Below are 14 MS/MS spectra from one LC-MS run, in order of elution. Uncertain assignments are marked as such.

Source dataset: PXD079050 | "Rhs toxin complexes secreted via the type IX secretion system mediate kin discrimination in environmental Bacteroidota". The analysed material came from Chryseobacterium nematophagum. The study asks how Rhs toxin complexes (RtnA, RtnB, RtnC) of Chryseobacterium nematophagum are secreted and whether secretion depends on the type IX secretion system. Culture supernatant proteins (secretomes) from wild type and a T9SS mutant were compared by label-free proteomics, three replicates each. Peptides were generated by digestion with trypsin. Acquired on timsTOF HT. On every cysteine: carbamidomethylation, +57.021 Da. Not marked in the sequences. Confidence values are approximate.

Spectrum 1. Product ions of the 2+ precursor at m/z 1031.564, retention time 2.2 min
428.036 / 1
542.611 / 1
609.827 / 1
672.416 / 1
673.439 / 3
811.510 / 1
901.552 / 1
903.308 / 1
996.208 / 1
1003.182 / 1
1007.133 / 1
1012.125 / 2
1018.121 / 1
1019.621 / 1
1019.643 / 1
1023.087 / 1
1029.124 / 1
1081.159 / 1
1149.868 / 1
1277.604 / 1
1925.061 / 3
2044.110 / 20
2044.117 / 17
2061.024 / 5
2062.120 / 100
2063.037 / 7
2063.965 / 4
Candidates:
#1 HPIVLIIDEGTQEEVITR (confidence 60%)
Observed mass: 2061.113 Da
Labelled peaks: {"673.439": "b6", "901.552": "b8", "1925.061": "y17", "2062.120": "p"}

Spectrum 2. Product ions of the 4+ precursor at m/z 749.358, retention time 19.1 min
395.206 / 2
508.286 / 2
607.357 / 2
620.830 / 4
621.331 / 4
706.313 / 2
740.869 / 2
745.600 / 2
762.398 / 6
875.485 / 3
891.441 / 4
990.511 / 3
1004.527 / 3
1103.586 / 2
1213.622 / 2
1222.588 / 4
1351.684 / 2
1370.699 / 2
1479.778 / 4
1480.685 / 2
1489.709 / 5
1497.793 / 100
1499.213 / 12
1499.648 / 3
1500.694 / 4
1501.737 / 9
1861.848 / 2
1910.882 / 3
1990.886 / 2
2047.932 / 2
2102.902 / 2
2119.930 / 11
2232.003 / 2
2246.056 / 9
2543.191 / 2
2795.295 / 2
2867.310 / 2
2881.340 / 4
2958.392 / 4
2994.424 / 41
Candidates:
#1 ISNHHSGTLHKDYPNCEEITEKQEK (confidence 90%)
PTMs: only the fixed ones; Bonds covered: 8 of 24; Observed mass: 2993.403 Da
Labelled peaks: {"762.398": "y6", "875.485": "y7", "1004.527": "y8", "1861.848": "b16", "1910.882": "y15", "1990.886": "b17", "2047.932": "y16", "2102.902": "b18-NH3", "2119.930": "b18", "2543.191": "y21", "2881.340": "y24", "2994.424": "p"}
Probably mixed in: KEHLVEATNTEVK, charge 2, m/z 749.40; its peaks: b3 395.206, b4 508.286, b5 607.357, y8 891.441, y9 990.511, b12 1351.684

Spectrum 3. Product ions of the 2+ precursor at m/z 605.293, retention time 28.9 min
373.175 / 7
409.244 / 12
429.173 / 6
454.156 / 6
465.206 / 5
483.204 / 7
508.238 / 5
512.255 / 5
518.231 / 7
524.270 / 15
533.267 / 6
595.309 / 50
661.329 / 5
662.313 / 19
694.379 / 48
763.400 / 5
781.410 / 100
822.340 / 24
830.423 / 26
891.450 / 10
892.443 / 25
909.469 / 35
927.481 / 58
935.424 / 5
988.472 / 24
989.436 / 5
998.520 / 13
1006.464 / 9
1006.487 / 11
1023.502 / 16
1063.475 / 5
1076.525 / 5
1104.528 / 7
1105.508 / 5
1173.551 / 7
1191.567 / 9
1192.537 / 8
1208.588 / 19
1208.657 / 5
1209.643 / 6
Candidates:
#1 DANQSVADYVK (confidence 99%)
PTMs: none; Bonds covered: 8 of 10; Organism: Chryseobacterium nematophagum; Observed mass: 1208.571 Da
Labelled peaks: {"373.175": "int(SVAD)", "409.244": "y3", "429.173": "b4", "512.255": "y9++", "524.270": "y4", "595.309": "y5", "694.379": "y6", "763.400": "y7-H2O", "781.410": "y7", "891.450": "y8-H2O", "892.443": "y8-NH3", "909.469": "y8", "1006.487": "y9-NH3", "1023.502": "y9", "1063.475": "b10", "1076.525": "y10-H2O"}

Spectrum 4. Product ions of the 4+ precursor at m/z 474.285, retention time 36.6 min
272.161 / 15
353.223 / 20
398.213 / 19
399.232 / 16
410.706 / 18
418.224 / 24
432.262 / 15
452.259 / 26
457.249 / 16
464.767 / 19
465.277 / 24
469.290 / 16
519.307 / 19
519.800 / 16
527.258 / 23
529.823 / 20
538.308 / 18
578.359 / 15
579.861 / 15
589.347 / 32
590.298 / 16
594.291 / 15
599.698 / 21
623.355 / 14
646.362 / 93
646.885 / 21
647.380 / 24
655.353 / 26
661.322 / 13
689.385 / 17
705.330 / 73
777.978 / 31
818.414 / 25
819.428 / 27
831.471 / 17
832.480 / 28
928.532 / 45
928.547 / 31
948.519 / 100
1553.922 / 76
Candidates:
#1 VIEFLHVKPGKGPAFVR (confidence 90%)
PTMs: none; Bonds covered: 7 of 16; Organism: Chryseobacterium nematophagum; Observed mass: 1893.111 Da
Labelled peaks: {"464.767": "y9++", "469.290": "y13+++", "527.258": "int(EFLH)", "578.359": "y11++", "589.347": "y5", "646.362": "y6", "646.885": "y12++", "831.471": "y8", "832.480": "y15-H2O++", "928.532": "y9"}

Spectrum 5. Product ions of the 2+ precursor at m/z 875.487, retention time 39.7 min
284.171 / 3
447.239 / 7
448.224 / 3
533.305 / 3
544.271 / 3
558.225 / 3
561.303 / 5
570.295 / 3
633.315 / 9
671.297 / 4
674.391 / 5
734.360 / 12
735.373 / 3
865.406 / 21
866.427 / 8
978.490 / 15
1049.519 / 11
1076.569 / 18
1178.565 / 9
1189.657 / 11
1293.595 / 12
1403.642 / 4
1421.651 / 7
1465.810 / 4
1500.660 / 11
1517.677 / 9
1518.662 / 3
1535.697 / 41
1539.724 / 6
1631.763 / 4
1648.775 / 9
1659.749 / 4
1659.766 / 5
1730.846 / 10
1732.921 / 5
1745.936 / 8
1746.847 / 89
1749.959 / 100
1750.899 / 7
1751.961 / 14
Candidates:
#1 GLNYILPIKENGQYK (confidence 90%)
PTMs: none; Bonds covered: 5 of 14; Organism: Chryseobacterium nematophagum; Observed mass: 1748.959 Da
Labelled peaks: {"448.224": "b4", "533.305": "a5", "544.271": "b5-NH3", "561.303": "b5", "674.391": "b6", "866.427": "y7", "1076.569": "y9", "1189.657": "y10", "1465.810": "y12", "1749.959": "p"}
Probably mixed in: VINQDEALMTWYHK, charge 2, m/z 874.43; its peaks: y2 284.171, y3 447.239, y4 633.315, y5 734.360, y6 865.406, y7 978.490, y8 1049.519, y9 1178.565, y10 1293.595, y11 1421.651, y12 1535.697, y13 1648.775

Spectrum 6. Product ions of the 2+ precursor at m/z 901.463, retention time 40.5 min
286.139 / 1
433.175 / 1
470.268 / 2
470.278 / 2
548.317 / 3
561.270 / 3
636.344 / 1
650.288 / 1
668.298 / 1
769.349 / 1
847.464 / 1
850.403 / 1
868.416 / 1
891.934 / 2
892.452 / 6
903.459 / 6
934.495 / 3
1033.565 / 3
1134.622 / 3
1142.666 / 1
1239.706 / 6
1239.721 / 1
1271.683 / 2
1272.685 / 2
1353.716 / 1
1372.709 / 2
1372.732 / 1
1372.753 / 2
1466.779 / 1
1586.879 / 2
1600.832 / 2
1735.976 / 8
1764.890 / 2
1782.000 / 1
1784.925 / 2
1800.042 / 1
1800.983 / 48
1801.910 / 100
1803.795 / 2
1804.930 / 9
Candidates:
#1 NSDLTHTVSGIEPYLR (confidence 90%)
PTMs: none; Bonds covered: 8 of 15; Organism: Chryseobacterium nematophagum; Observed mass: 1800.911 Da
Labelled peaks: {"548.317": "y4", "636.344": "y11++", "650.288": "b6-H2O", "668.298": "b6", "769.349": "b7", "847.464": "y7", "850.403": "b8-H2O", "868.416": "b8", "892.452": "p-H2O++", "934.495": "y8", "1033.565": "y9", "1134.622": "y10", "1271.683": "y11", "1272.685": "y11 isotope", "1372.732": "y12", "1600.832": "y14", "1801.910": "p"}

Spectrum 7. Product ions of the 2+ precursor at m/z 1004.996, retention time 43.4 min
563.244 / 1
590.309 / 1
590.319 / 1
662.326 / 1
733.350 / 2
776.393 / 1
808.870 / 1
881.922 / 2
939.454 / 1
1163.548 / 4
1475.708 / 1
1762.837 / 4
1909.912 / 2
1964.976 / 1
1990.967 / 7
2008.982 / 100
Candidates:
#1 VFTNAEALHSYWNTLDK (confidence 99%)
PTMs: none; Bonds covered: 7 of 16; Organism: Chryseobacterium nematophagum; Observed mass: 2007.977 Da
Labelled peaks: {"590.319": "y5", "733.350": "b7", "776.393": "y6", "808.870": "b14-H2O++", "881.922": "y15++", "939.454": "y7", "1163.548": "y9", "1762.837": "y15", "1909.912": "y16", "2008.982": "p"}

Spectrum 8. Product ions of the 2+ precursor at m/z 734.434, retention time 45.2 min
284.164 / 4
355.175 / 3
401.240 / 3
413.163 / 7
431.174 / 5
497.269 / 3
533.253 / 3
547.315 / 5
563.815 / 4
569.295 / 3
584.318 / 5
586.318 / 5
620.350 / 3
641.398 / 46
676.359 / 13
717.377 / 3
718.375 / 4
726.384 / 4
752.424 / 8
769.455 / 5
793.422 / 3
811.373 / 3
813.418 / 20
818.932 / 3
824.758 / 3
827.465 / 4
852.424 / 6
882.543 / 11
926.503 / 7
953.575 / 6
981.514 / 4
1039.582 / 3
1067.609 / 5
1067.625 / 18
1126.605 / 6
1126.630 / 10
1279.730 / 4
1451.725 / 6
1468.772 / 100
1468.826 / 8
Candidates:
#1 STLVNALQPGLNLK (confidence 90%)
PTMs: none; Bonds covered: 5 of 13; Organism: Chryseobacterium nematophagum; Observed mass: 1466.853 Da
Labelled peaks: {"284.164": "b3-H2O", "401.240": "b4", "497.269": "b5-H2O", "569.295": "b6-NH3", "586.318": "b6", "641.398": "y6", "752.424": "y7-NH3", "769.455": "y7", "827.465": "b8", "882.543": "y8", "953.575": "y9", "1067.625": "y10"}

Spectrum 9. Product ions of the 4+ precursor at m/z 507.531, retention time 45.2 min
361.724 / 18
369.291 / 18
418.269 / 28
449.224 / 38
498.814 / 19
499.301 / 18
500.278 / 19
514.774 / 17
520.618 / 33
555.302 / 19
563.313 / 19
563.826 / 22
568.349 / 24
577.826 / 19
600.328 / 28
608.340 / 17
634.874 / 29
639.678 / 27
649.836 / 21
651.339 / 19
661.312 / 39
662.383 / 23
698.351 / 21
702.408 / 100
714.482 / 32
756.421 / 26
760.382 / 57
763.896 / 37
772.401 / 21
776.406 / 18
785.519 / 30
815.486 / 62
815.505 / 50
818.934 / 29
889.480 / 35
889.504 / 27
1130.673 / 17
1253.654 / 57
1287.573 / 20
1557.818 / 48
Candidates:
#1 IKIDFRPFIHVEGVDNK (confidence 90%)
PTMs: none; Bonds covered: 4 of 16; Organism: Chryseobacterium nematophagum; Observed mass: 2026.095 Da
Labelled peaks: {"449.224": "y8++", "661.312": "y6", "760.382": "y7", "1130.673": "b9", "1557.818": "y13"}

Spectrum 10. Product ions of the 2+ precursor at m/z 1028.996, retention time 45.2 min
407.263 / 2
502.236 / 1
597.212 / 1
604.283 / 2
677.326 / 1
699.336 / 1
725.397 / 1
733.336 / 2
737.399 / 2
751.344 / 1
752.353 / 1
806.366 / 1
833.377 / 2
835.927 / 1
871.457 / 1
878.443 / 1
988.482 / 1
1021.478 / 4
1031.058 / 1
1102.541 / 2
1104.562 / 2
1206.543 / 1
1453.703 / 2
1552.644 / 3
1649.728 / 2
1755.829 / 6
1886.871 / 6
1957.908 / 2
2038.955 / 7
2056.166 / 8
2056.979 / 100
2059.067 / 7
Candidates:
#1 VAMSNTFGFGGHNACVLFK (confidence 99%)
PTMs: only the fixed ones; Bonds covered: 9 of 18; Organism: Chryseobacterium nematophagum; Observed mass: 2055.977 Da
Labelled peaks: {"407.263": "y3", "604.283": "b6", "733.336": "b7-H2O", "737.399": "y6", "751.344": "b7", "1102.541": "y10", "1206.543": "b12", "1453.703": "y13", "1755.829": "y16", "1886.871": "y17", "1957.908": "y18", "2056.979": "p"}

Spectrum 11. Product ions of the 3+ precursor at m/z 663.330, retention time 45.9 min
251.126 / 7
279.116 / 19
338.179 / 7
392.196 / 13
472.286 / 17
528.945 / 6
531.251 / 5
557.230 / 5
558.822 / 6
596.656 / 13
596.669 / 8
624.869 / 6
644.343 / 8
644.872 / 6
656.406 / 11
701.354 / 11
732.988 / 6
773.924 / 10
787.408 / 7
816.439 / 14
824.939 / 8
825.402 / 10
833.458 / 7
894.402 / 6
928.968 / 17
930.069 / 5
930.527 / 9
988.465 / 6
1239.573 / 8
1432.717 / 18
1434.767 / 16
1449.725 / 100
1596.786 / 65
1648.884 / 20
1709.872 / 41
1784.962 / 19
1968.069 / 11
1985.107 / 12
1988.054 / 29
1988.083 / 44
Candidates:
#1 MFLFPLNHYNFSSDKK (confidence 90%)
PTMs: none; Bonds covered: 7 of 15; Organism: Chryseobacterium nematophagum; Observed mass: 1986.968 Da
Labelled peaks: {"251.126": "a2", "279.116": "b2", "392.196": "b3", "825.402": "y7", "928.968": "y15++", "988.465": "y8", "1239.573": "y10", "1449.725": "y12", "1596.786": "y13", "1709.872": "y14"}

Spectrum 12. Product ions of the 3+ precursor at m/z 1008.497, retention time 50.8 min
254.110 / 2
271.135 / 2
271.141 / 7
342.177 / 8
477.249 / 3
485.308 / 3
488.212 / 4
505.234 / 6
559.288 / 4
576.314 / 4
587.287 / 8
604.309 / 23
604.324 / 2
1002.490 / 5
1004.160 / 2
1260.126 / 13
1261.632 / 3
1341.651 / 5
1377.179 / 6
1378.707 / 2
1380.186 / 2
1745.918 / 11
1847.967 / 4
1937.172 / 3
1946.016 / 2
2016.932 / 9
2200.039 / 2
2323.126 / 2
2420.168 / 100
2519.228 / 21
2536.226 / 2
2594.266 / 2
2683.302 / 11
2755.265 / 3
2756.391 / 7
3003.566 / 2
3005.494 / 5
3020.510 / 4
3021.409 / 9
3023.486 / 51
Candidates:
#1 NGVAYVPDMDLDQITAENKQTLFSEPK (confidence 60%)
Observed mass: 3022.469 Da
Labelled peaks: {"254.110": "b3-NH3", "271.141": "b3", "342.177": "b4", "477.249": "a5", "488.212": "b5-NH3", "505.234": "b5", "576.314": "a6", "587.287": "b6-NH3", "604.309": "b6", "1002.490": "p-H2O+++", "1260.126": "y22++", "1341.651": "y23++", "1377.179": "y24++", "2323.126": "y20", "2420.168": "y21", "2519.228": "y22", "3023.486": "p"}

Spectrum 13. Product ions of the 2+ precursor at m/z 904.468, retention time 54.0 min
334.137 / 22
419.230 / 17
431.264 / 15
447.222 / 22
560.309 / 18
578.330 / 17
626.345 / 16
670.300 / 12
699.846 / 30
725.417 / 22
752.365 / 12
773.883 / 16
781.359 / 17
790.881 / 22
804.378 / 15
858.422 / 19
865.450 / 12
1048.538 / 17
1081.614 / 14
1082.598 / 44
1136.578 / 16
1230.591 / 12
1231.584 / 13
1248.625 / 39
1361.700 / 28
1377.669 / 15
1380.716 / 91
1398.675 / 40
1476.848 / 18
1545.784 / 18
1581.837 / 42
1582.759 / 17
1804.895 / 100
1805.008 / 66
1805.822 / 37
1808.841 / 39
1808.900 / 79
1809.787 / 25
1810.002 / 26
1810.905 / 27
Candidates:
#1 FDAIIAEDNQIFNIGK (confidence 90%)
PTMs: none; Bonds covered: 6 of 15; Observed mass: 1806.921 Da
Labelled peaks: {"334.137": "b3", "419.230": "a4", "431.264": "y4", "447.222": "b4", "560.309": "b5", "578.330": "y5", "1048.538": "y9", "1230.591": "b11", "1231.584": "y11-NH3", "1248.625": "y11", "1361.700": "y12", "1377.669": "b12"}

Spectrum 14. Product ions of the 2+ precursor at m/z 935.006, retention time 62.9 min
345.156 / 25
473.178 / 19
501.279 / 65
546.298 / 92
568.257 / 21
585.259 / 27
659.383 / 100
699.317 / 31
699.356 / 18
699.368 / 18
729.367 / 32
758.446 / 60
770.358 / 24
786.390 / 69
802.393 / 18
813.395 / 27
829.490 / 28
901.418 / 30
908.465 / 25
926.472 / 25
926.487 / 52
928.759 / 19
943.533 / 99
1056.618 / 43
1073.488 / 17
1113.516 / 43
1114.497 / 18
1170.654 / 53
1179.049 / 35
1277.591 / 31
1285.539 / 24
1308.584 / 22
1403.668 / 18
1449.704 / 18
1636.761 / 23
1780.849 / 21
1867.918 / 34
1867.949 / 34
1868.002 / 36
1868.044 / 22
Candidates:
#1 DLIEDLNLNAVLGSNIR (confidence 90%)
PTMs: none; Bonds covered: 7 of 16; Organism: Chryseobacterium nematophagum; Observed mass: 1867.997 Da
Labelled peaks: {"546.298": "y5", "568.257": "b5-H2O", "659.383": "y6", "699.356": "b6", "758.446": "y7", "813.395": "b7", "829.490": "y8", "908.465": "b8-H2O", "926.487": "b8", "943.533": "y9", "1056.618": "y10", "1170.654": "y11"}